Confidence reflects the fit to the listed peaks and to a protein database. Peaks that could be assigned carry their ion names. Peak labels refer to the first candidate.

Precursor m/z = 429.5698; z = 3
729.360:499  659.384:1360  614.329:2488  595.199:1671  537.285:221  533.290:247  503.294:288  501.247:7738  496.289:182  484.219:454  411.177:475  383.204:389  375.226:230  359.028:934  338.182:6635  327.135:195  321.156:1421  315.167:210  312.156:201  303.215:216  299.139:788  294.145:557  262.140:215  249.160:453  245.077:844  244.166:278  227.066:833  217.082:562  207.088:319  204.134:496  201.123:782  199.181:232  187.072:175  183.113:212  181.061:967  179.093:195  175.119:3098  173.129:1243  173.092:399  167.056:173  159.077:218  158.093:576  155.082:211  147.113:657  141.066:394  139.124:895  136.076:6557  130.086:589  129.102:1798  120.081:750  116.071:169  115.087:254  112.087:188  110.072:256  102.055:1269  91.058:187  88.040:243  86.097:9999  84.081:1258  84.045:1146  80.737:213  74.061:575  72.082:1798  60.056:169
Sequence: not identified
Measured neutral mass: 1285.688 Da

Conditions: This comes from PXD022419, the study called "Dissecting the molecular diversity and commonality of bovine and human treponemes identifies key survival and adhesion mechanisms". The sample: organism: Treponema phagedenis; material: cell pellet. Peptides were produced with trypsin as the protease. Instrument = Q Exactive.